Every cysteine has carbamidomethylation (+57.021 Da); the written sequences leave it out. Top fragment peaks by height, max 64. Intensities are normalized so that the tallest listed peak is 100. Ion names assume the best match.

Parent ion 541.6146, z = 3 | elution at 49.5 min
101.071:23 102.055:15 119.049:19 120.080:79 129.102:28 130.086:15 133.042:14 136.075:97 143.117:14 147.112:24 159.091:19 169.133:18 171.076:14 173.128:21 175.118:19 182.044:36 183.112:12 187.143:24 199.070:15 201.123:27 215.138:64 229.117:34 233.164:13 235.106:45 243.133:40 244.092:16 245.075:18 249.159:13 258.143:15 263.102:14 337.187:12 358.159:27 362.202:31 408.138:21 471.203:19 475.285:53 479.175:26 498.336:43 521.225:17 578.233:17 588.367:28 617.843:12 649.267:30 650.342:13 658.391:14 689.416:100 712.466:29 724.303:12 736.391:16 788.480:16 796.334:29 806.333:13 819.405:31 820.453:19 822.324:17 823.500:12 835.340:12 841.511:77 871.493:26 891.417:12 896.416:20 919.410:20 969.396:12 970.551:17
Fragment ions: imm. Q = 101.071, imm. E = 102.055, y1-H2O+ = 129.102, y1-NH3+ = 130.086, imm. Y = 136.075, y1+ = 147.112, a2+ = 201.123, b2+ = 229.117, b3+ = 358.159, y3+ = 362.202, internal DEY = 408.138, y4+ = 475.285, internal DEYA = 479.175, b4+ = 521.225, y5+ = 588.367, y6+ = 689.416, y7+ = 788.480, b7+ = 835.340
Candidates:
1) IDEYADQVTLLNTK: near certain
Mods: none; Calculated mass: 1621.8199 Da; Mass error: +1.3 ppm; Share of listed intensity explained: 36%; Backbone bonds with an ion: 9 of 13; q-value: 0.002

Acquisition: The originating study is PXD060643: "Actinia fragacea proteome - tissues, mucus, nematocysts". The biological material was derived from Actinia fragacea. Proteome survey of the sea anemone Actinia fragacea, comparing the venomous nematocyst extract with four tissues (acrorhagi, tentacles, mesenteric filaments, column) and mucus secretion. Nematocysts were isolated from pooled tentacles of specimen batches, and tissues and mucus were dissected from three specimens, to catalogue toxins, antimicrobial peptides and other bioactive proteins. Protein digestion was performed with trypsin. Source instrument: Q Exactive HF.